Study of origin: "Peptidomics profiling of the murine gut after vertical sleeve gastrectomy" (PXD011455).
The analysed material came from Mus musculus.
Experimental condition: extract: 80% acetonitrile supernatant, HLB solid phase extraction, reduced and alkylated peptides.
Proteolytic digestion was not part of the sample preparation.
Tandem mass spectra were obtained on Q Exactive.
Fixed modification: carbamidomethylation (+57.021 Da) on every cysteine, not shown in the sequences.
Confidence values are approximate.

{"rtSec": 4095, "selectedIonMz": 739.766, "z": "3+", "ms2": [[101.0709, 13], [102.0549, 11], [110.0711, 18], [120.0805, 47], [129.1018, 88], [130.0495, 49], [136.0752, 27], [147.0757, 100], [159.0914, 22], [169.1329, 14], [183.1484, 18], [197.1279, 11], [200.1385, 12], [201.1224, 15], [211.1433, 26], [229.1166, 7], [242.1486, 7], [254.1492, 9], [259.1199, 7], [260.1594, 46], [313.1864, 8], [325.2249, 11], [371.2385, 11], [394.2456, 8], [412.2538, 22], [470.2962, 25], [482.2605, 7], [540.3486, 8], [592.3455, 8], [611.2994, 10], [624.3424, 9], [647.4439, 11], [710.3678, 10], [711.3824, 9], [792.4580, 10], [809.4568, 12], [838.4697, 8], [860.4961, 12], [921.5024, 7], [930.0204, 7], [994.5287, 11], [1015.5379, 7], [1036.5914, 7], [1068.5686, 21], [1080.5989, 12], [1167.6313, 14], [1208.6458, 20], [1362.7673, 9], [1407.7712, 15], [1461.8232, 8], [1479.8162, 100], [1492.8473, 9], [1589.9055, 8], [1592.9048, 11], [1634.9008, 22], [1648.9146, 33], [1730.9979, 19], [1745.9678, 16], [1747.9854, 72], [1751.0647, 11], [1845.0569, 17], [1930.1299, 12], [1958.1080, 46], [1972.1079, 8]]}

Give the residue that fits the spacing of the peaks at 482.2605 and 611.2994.
The two peaks differ by 129.0389; this matches glutamate (E), residue mass 129.0426.

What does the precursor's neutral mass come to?
Mass (neutral) 2216.276 Da, computed as (m/z − 1.00728) × 3.

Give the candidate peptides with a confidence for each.
VGPVEEVKELQKAIGAVPLIQ, 99%

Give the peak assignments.
  101.07 immonium Q
  102.05 immonium E
  129.10 a2
  130.05 y1-NH3
  147.08 y1
  169.13 internal PV-CO
  183.15 internal PL-CO
  197.13 internal PV
  200.14 internal KA
  201.12 internal VE-CO
  211.14 internal PL
  229.12 internal VE
  242.15 y2-H2O
  254.15 b3
  260.16 y2
  313.19 internal AIGA
  470.30 y4
  482.26 b5
  611.30 b6
  710.37 b7
  838.47 b8
  1080.60 b10
  1208.65 b11
  1407.77 b13
  1648.91 b16
  1747.99 b17
  1845.06 b18
  1930.13 a19
  1958.11 b19